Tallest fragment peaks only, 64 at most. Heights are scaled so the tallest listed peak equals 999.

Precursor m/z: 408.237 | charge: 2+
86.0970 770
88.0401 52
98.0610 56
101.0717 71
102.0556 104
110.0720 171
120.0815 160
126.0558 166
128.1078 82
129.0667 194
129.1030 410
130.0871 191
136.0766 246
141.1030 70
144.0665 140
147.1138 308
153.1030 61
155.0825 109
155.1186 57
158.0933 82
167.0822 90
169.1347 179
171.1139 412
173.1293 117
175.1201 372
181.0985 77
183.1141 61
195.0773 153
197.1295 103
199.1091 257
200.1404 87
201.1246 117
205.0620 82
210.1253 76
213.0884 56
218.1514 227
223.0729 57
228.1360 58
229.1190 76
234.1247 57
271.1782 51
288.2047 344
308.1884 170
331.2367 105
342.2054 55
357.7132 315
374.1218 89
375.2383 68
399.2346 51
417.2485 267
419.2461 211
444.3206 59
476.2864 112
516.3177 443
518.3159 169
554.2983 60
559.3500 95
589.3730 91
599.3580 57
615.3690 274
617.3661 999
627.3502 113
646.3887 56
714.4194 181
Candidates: {"TPTVELR": "99%"}
PTMs: none
Elemental formula: C35H62N10O12
Matched intensity: 49%
Bonds covered: 6 of 6
Cleavage: one end was not made by the enzyme
Explained peaks:
* 86.0970 = imm(L/I)
* 102.0556 = imm(E)
* 158.0933 = y1-17
* 171.1139 = a2
* 173.1293 = internal TV-28
* 175.1201 = y1
* 181.0985 = b2-18
* 183.1141 = internal TV-18
* 199.1091 = b2
* 201.1246 = internal TV
* 229.1190 = internal VE
* 271.1782 = y2-17
* 288.2047 = y2
* 342.2054 = internal VEL
* 357.7132 = y6^2
* 399.2346 = p-18^2
* 417.2485 = y3
* 516.3177 = y4
* 599.3580 = y5-18
* 617.3661 = y5
* 714.4194 = y6

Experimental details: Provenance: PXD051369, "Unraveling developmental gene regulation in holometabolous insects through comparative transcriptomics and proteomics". The sample material stems from Bombyx mori. Digestion enzyme: trypsin. Instrument = Orbitrap Exploris 480; fragmentation = HCD.